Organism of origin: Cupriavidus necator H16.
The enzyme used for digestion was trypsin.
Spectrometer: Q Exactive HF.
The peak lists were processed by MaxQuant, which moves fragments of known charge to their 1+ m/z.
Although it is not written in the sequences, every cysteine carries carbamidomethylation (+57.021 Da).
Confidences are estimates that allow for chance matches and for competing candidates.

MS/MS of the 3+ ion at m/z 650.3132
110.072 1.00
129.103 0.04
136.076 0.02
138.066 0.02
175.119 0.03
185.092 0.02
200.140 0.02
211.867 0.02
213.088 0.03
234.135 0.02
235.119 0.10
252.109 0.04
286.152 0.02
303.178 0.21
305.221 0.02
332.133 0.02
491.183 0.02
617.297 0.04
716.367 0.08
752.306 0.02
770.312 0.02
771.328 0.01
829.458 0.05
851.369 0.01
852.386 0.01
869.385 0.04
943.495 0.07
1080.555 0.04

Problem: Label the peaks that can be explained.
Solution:
mz,ion
110.072,imm H
303.178,y2
235.119,b2
716.367,y6
943.495,y8
829.458,y7
869.385,b8
252.109,int HN
617.297,y5
1080.555,y9
213.088,int PD
175.119,y1
752.306,b7-H2O
286.152,y2-NH3
770.312,b7
332.133,b3-H2O
185.092,int PD-CO
136.076,imm Y
851.369,b8-H2O

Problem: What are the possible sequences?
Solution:
1. HPDYDAAVHNIVAQDQR	confident, 99%

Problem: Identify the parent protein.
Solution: Beta protein (H16_A0011, Q0KFQ8), residues 163 to 179.

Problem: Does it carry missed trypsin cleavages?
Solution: None.

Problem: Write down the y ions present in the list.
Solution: y1, y2, y5, y6, y7, y8 and y9.